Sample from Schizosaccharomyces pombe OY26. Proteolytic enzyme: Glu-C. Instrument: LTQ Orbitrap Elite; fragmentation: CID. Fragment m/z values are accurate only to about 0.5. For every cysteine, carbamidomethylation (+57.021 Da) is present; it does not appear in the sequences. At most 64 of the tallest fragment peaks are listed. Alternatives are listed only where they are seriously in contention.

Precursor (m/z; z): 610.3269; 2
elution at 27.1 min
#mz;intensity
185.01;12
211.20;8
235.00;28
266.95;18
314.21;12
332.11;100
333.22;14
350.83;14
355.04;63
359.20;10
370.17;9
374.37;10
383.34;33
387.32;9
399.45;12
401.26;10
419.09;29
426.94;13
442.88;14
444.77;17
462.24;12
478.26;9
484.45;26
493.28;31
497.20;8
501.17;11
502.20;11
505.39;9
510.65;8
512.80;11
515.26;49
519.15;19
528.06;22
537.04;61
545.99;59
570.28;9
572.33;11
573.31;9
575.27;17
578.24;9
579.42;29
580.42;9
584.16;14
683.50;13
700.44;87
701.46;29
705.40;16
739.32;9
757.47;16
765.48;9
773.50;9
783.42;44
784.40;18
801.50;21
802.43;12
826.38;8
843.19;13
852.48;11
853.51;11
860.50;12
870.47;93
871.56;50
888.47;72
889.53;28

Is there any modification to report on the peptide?
No reportable modification.

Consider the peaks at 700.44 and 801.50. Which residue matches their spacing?
The interval measures 101.06 and matches threonine (T), residue mass 101.05.

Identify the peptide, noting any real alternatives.
RVMKGKTSPSE (0.99)

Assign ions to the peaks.
235.00 -> y2, 332.11 -> y3, 359.20 -> a3, 370.17 -> b3-NH3, 387.32 -> b3, 419.09 -> y4, 493.28 -> b9++, 497.20 -> b4-H2O, 502.20 -> y5-H2O, 515.26 -> b4, 537.04 -> b10++, 572.33 -> b5, 700.44 -> b6, 701.46 -> b6 isotope, 705.40 -> y7, 783.42 -> b7-H2O, 801.50 -> b7, 802.43 -> b7 isotope, 870.47 -> b8-H2O, 871.56 -> b8-H2O isotope, 888.47 -> b8, 889.53 -> b8 isotope

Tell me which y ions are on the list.
y2, y3, y4 and y7.

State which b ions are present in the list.
b3, b4, b5, b6, b7, b8, b9 and b10.

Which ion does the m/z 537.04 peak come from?
m/z 537.04 is due to b10++, that is, the first 10 residues (RVMKGKTSPS), charge 2+.

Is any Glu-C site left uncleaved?
No, none.